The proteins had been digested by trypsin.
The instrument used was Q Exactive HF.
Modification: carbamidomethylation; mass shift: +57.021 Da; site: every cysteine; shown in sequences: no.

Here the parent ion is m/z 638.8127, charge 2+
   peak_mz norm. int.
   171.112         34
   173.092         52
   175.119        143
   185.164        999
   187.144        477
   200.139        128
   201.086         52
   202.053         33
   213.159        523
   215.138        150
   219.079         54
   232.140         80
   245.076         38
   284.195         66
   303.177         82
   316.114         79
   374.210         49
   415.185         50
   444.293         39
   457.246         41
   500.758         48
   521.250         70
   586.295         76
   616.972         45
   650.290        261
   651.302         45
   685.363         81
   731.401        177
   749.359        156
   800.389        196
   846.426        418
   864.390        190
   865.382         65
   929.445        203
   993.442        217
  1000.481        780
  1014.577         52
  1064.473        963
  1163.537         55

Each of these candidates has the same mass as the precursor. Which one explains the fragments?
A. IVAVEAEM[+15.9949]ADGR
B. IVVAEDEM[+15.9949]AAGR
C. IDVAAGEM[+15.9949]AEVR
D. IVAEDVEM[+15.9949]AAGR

IVAEDVEM[+15.9949]AAGR, candidate D. Per candidate, the matched b and y ions number 7 for A, 9 for B, 2 for C and 13 for D.

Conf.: very high
Annotated peaks: {"171.112": "int VA", "173.092": "int AE-28", "175.119": "y1", "185.164": "a2", "201.086": "int AE", "213.159": "b2", "219.079": "int M[+15.9949]A", "232.140": "y2", "245.076": "int ED", "284.195": "b3", "303.177": "y3", "316.114": "int AED", "374.210": "y4", "415.185": "int VAED", "521.250": "y5", "586.295": "y6-64", "650.290": "y6", "685.363": "y7-64", "749.359": "y7", "800.389": "y8-64", "864.390": "y8", "993.442": "y9", "1064.473": "y10", "1163.537": "y11"}